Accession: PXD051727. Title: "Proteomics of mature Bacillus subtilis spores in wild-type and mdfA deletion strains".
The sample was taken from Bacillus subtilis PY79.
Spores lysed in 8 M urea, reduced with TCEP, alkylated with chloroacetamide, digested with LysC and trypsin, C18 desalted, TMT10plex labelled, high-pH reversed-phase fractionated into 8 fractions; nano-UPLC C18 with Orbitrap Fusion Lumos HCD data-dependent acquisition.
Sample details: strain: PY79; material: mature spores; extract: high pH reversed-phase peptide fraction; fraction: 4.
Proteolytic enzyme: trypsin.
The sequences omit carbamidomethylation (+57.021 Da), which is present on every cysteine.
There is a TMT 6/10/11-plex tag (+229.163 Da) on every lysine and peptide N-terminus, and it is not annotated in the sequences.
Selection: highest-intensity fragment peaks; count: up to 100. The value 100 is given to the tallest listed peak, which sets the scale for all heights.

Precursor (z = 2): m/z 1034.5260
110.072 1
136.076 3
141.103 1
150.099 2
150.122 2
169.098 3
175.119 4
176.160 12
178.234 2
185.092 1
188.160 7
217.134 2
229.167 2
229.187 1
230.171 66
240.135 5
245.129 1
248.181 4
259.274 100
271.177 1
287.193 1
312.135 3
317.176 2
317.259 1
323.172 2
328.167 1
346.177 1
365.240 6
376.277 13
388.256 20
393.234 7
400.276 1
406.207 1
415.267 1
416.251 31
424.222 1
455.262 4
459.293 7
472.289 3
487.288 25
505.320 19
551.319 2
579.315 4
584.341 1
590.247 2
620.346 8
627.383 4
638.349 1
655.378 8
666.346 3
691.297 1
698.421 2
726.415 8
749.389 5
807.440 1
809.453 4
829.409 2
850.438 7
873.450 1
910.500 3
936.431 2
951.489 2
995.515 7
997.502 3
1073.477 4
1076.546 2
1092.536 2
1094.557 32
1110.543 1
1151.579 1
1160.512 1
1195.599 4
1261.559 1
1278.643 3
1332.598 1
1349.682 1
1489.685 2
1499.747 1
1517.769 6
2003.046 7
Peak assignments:
376.277	y1
505.320	y2
620.346	y3
749.389	y4
850.438	y5
997.502	y6
1094.557	y7
1195.599	y8
416.251	b1
487.288	b2
584.341	b3
655.378	b4
726.415	b5
873.450	b6
1076.546	y7-H2O
1278.643	y9-CH4SO
1349.682	y10-CH4SO
1517.769	y12-CH4SO
809.453	b6-CH4SO
910.500	b7-CH4SO
1499.747	b12-CH4SO
388.256	a1
459.293	a2
627.383	a4
698.421	a5
240.135	internal APA
328.167	internal TPF-H2O
346.177	internal TPF
590.247	internal PFTED
230.171	tag ion
Candidates:
  WAPAAM[Oxidation]TPFTEDEK, probability 99%
Mass error: -0.7 ppm
Intensity explained: 56%
Backbone bonds with an ion: 13 of 13
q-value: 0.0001
Protein: Lactate utilization protein B (lutB, O07021)
Protein's organism: Bacillus subtilis
Order taken from the database: none
Further peaks fit a co-eluting peptide: YWSYEDSTAYTPSIR (2+), giving y1 175.119, y4 472.289, b2 579.315, b3 666.346, y7 807.440, b4 829.409, y9 995.515, b6 1073.477, y10 1110.543, b7 1160.512, b8 1261.559, b9 1332.598, y13 1489.685